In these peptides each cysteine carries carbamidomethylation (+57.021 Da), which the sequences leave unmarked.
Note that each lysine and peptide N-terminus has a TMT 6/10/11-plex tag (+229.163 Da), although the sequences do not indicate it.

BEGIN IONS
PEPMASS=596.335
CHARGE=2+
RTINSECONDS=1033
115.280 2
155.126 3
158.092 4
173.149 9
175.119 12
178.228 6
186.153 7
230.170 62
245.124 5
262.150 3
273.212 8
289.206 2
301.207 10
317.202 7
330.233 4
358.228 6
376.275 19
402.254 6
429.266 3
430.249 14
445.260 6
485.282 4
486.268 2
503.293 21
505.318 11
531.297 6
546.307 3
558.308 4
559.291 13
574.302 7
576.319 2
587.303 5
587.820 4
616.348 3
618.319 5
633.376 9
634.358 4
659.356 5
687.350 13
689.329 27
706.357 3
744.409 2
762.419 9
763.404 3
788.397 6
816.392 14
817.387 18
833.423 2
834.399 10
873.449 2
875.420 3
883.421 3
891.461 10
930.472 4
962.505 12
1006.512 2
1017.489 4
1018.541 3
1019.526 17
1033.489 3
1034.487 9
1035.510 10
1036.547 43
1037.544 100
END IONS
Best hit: AEEEAGK
Reliability: likely, 80%
Observed mass: 1190.655 Da
Ions assigned: 230.170: whole tag, 273.212: a1, 301.207: b1, 376.275: y1, 402.254: a2, 430.249: b2, 531.297: a3, 559.291: b3, 587.820: p-17^2, 616.348: y4-17, 633.376: y4, 744.409: y5-18, 762.419: y5, 788.397: a6, 816.392: b6, 873.449: y6-18, 891.461: y6
Further peaks fit a co-eluting peptide: SQEDQLSR, charge 2, m/z 596.31; its peaks: 175.119: y1, 262.150: y2, 445.260: b2, 503.293: y4, 574.302: b3, 618.319: y5, 689.329: b4, 817.387: b5, 875.420: y7, 930.472: b6

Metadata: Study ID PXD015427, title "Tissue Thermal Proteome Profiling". organism=Rattus norvegicus. Heated tissue or blood lysates processed with modified SP3, trypsin digestion, TMT10 labelling; shotgun LC-MS/MS on Q Exactive and Orbitrap Fusion Lumos. The digestion used trypsin. Acquired with HCD fragmentation.